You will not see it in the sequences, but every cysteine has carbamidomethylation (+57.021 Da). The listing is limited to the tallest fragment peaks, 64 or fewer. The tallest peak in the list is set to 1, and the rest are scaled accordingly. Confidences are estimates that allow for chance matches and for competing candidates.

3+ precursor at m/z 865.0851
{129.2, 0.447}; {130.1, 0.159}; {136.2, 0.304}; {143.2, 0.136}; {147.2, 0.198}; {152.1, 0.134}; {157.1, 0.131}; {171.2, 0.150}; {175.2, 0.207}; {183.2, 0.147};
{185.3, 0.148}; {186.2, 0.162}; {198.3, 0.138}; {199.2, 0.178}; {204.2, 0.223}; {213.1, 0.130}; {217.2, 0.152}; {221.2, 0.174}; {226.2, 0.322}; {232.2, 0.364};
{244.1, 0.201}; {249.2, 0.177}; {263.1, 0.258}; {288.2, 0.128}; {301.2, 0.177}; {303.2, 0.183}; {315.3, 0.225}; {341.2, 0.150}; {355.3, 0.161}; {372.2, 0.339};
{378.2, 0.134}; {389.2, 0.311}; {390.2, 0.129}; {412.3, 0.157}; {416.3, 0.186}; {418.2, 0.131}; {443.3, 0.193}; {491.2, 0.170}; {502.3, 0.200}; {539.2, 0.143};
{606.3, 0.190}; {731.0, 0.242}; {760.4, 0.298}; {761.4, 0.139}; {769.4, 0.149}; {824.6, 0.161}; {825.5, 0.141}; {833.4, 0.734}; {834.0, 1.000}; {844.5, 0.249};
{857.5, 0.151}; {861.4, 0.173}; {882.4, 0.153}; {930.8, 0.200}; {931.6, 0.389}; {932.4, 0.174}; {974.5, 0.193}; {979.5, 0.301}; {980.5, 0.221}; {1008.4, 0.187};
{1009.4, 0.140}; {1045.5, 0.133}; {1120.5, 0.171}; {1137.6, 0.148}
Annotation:
- y1-18, 129.2
- Y immonium, 136.2
- y1, 147.2
- b2, 263.1
- y3, 315.3
- y4, 372.2
- y5, 443.3
- y6, 606.3
- y7, 769.4
- y8 or y15^2+, 882.4
- y9, 979.5
- y9 isotope, 980.5
Putative IDs:
- M(+15.99)DNGEGLPQYIKDHPIYYAGPAK: 90%
Mods: oxidation on M1
Formula: C117H173N29O36S
Mass error: +0.6 ppm
Cleavages seen: 8 of 22
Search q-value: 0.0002
Protein: Fumarate hydratase class I, aerobic (fumA, Q8X4P8)
Location: 404-426
Protein's organism: Escherichia coli
Measured neutral mass: 2592.233 Da

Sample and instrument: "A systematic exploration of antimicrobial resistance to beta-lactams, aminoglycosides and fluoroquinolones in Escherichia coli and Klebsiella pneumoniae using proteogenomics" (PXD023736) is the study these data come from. Origin (species): Escherichia coli. Experimental condition: material: cell pellet; medium: Mueller-Hinton II broth; time: overnight culture. The peptides result from digestion with trypsin. Measured on Orbitrap Fusion Lumos (HCD). Fragment m/z values are accurate only to about 0.5.